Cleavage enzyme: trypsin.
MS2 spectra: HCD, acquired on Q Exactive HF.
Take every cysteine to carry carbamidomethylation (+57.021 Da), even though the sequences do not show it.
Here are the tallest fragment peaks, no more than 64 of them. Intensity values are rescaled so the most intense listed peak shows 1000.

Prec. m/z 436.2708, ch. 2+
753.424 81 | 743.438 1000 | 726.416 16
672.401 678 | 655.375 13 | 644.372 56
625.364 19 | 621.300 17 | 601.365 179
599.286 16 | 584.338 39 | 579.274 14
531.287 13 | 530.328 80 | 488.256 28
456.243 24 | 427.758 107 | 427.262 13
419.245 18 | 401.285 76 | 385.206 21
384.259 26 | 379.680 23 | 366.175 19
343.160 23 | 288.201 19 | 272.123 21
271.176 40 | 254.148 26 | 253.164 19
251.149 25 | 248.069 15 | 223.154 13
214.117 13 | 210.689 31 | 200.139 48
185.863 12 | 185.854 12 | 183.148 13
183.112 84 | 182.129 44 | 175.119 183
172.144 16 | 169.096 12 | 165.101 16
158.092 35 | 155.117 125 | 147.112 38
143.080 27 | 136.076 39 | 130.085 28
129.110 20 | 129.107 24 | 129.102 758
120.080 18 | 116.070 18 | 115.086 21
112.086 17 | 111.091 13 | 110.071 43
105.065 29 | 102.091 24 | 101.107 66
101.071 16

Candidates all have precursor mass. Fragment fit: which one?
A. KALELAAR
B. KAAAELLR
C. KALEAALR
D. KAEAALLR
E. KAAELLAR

Option B: KAAAELLR. Matches (b and y ions) = 4 for A, 10 for B, 6 for C, 7 for D and 6 for E.

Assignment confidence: 99%
Interpreted peaks: {"175.119": "y1", "288.201": "y2", "401.285": "y3", "530.328": "y4", "601.365": "y5", "672.401": "y6", "743.438": "y7", "200.139": "b2", "271.176": "b3", "584.338": "b6", "158.092": "y1-NH3", "384.259": "y3-NH3", "655.375": "y6-NH3", "726.416": "y7-NH3", "182.129": "b2-H2O", "183.112": "b2-NH3", "253.164": "b3-H2O", "254.148": "b3-NH3", "101.107": "a1", "172.144": "a2", "427.262": "prec-H2O 2+", "427.758": "prec-NH3 2+", "115.086": "internal-AA-CO", "143.080": "internal-AA", "214.117": "internal-AAA", "272.123": "internal-AAE", "343.160": "internal-AAAE", "385.206": "internal-AAEL", "112.086": "R-NH3 immonium"}